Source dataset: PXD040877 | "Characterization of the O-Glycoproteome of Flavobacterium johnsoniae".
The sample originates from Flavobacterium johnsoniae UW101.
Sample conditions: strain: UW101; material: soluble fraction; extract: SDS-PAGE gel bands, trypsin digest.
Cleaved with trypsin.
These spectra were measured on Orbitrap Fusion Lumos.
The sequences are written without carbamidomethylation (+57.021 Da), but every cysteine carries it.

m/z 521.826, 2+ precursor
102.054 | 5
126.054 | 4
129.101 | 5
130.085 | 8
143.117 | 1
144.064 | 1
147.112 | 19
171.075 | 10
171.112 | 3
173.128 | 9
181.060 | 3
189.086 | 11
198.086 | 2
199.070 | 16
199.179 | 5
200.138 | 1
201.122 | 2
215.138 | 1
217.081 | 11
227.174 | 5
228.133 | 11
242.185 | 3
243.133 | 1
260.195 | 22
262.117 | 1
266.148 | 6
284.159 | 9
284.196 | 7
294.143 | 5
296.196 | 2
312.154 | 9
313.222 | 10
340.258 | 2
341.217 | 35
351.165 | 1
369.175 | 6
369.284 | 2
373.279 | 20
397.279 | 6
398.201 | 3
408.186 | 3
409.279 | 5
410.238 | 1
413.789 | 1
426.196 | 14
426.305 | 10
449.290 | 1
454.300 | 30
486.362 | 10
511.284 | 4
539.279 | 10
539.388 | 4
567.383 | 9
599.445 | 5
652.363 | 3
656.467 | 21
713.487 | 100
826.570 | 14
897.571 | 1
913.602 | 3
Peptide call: ESIGGLIIIK, probability 0.99
Molecular formula: C48H87N11O14 | Bond coverage: 9 of 9 | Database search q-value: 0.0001 | Source protein: DGPFAETKE family protein (Fjoh_0273, A5FNB4) | Location: 74-83 | Organism: Flavobacterium johnsoniae | Residues whose order the peaks leave open: none
Explained peaks:
102.054  a1
129.101  y1-H2O
130.085  y1-NH3
143.117  internal IG-CO
147.112  y1
171.112  internal IG
173.128  internal SI-CO
189.086  a2
199.070  b2-H2O
199.179  internal LI-CO
201.122  internal SI
217.081  b2
227.174  internal LI
228.133  internal IGG
242.185  y2-H2O
260.195  y2
284.196  internal GLI
312.154  b3-H2O
340.258  internal LII
341.217  internal IGGL
369.175  b4-H2O
373.279  y3
397.279  internal GLII
413.789  y8++
426.196  b5-H2O
486.362  y4
539.279  b6-H2O
599.445  y5
652.363  b7-H2O
656.467  y6
713.487  y7
826.570  y8
913.602  y9